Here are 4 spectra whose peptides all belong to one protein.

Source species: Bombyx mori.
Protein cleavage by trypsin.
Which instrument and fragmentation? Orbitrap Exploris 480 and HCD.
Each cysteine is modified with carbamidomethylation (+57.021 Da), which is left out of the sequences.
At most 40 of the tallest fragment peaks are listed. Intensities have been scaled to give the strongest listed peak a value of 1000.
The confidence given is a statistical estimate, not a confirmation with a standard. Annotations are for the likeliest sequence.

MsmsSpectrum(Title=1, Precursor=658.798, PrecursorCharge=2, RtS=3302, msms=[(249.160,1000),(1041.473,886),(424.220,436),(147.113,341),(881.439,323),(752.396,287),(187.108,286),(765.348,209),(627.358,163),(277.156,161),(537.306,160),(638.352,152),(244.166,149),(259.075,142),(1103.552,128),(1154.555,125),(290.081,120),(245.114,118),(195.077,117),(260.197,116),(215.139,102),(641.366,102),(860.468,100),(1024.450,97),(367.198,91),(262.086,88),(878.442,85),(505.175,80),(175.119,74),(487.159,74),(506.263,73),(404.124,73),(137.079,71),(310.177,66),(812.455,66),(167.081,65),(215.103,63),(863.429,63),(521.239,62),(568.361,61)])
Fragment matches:
* 1041.473 = y8
* 147.113 = y1
* 765.348 = y6
* 259.075 = b2-NH3
* 260.197 = y2
* 1024.450 = y8-NH3
* 878.442 = y7
* 521.239 = y8++
Candidate: QM(ox)YITCDELK
Match confidence: almost certain

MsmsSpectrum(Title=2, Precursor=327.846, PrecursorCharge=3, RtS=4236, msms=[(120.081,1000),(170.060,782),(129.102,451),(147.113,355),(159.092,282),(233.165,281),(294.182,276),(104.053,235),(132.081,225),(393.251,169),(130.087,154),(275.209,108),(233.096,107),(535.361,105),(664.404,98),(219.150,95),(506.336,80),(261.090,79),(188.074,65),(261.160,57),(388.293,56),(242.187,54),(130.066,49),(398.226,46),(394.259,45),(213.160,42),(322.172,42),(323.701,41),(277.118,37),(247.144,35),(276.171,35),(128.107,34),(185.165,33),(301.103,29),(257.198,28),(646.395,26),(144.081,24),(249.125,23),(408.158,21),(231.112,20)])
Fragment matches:
* 120.081 = imm(F)
* 129.102 = y1-H2O
* 147.113 = y1
* 159.092 = imm(W)
* 233.165 = internal-FL-CO
* 104.053 = imm(M)
* 130.087 = y1-NH3
* 275.209 = y2
* 233.096 = internal-ME-CO
* 535.361 = y4
* 664.404 = y5
* 261.090 = internal-ME
* 261.160 = internal-FL
* 388.293 = y3
* 242.187 = internal-LK
* 398.226 = y6++
* 322.172 = prec-NH3+++
* 323.701 = y5-H2O++
* 277.118 = internal-EF
* 257.198 = y2-H2O
* 646.395 = y5-H2O
* 249.125 = internal-EF-CO
* 408.158 = internal-MEF
Candidate: WMEFLKK
Match confidence: almost certain

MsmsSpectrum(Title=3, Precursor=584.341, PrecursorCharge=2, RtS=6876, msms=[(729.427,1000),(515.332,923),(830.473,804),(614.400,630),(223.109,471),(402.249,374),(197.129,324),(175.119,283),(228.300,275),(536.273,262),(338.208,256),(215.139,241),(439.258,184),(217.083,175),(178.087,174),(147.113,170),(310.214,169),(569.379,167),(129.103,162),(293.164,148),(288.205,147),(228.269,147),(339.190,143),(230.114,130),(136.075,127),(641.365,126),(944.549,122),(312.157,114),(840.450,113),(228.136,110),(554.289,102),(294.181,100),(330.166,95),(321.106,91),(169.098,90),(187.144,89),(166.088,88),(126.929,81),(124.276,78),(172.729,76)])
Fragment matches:
* 729.427 = y6
* 515.332 = y4
* 830.473 = y7
* 614.400 = y5
* 402.249 = y3
* 197.129 = a2
* 175.119 = y1
* 536.273 = b5-H2O
* 338.208 = b3
* 215.139 = internal-LT
* 439.258 = b4
* 217.083 = internal-TD
* 310.214 = a3
* 288.205 = y2
* 312.157 = internal-LTD-H2O
* 228.136 = internal-LN
* 554.289 = b5
* 330.166 = internal-LTD
* 187.144 = internal-LT-CO
Candidate: (pyro)-QLLTDVLNLR
Match confidence: almost certain

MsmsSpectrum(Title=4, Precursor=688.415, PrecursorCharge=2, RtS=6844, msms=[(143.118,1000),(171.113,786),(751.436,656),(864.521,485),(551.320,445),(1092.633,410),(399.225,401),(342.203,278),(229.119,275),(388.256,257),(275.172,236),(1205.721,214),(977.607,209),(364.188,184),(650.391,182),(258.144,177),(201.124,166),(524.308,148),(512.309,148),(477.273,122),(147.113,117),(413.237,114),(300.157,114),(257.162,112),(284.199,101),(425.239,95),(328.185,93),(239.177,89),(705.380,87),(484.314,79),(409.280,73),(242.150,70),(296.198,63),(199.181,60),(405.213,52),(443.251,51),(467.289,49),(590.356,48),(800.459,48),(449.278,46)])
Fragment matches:
* 143.118 = a2
* 171.113 = b2
* 751.436 = y6
* 864.521 = y7
* 551.320 = y4
* 1092.633 = y9
* 399.225 = b4
* 342.203 = internal-IDL
* 229.119 = internal-ID
* 388.256 = y3
* 275.172 = y2
* 1205.721 = y10
* 977.607 = y8
* 364.188 = internal-TVY
* 650.391 = y5
* 258.144 = y2-NH3
* 201.124 = internal-TV
* 512.309 = b5
* 477.273 = internal-ITVY
* 147.113 = y1
* 257.162 = y2-H2O
* 284.199 = b3
* 328.185 = internal-VID
* 484.314 = a5
* 242.150 = internal-LQ
* 405.213 = internal-YLQ
* 443.251 = internal-DLIT
Candidate: AVIDLITVYLQK
Match confidence: almost certain

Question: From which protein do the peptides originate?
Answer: Uncharacterized protein (A0A8R2AKT2).

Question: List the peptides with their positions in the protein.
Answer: QLLTDVLNLR (7-16), WMEFLKK (17-23), QMYITCDELK (130-139), AVIDLITVYLQK (170-181).

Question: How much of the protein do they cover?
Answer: The covered part amounts to 39 of 212 residues (18%).